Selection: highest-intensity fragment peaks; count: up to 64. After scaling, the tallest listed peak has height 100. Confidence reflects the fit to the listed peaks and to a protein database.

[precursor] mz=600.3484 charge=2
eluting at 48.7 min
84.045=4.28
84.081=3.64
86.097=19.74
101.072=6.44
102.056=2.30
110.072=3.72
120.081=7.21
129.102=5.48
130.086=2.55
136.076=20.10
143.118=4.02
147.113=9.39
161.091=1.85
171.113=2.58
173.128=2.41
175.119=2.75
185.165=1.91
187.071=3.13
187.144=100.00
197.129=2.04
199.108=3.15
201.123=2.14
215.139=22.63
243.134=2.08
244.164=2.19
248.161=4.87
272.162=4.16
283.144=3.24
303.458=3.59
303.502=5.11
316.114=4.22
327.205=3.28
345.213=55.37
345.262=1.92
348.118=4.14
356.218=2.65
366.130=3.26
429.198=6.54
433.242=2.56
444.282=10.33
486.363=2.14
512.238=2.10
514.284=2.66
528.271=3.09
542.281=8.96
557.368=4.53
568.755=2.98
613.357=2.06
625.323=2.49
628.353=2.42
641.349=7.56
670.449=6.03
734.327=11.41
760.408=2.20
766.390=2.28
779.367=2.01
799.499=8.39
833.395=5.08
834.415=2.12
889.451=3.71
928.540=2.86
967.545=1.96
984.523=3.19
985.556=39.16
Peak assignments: 147.11 [y(1) +K]; 248.16 [y(2) +T]; 345.21 [y(3) +P]; 444.28 [y(4) +V]; 557.37 [y(5) +L]; 670.45 [y(6) +L]; 799.50 [y(7) +E]; 928.54 [y(8) +E]; 985.56 [y(9) +G]; 215.14 [b(2) +TL]; 272.16 [b(3) +G]; 129.10 [y(1)-H2O]; 130.09 [y(1)-NH3]; 327.21 [y(3)-H2O]; 967.55 [y(9)-H2O]; 197.13 [b(2)-H2O]; 512.24 [b(5)-H2O]; 625.32 [b(6)-H2O]; 187.14 [a(2)]; 244.16 [a(3)]; 143.12 [int(LG-CO)]; 171.11 [int(LG)]; 187.07 [int(GE)]; 199.11 [int(PT)]; 243.13 [int(EL)]; 316.11 [int(GEE)]; 356.22 [int(ELL)]; 429.20 [int(LGEE)]; 84.05 [E-H2O immonium]; 84.08 [K-NH3 immonium]; 86.10 [L/I immonium]; 102.06 [E immonium]
Top hit: TLGEELLVPTK
ID confidence: 0.99
Other candidates: none in contention
Mods: none; Molecular formula: C54H94N12O18; Error: +1.1 ppm; Share of listed intensity explained: 72%; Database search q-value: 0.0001; Measured neutral mass: 1198.682 Da

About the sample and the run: Taxonomy: Drosophila melanogaster. The sample: material: cultured cells; medium: Schneider's Drosophila medium; time: 48 h. The digesting enzyme was trypsin. MS/MS on Q Exactive HF, fragmentation by HCD.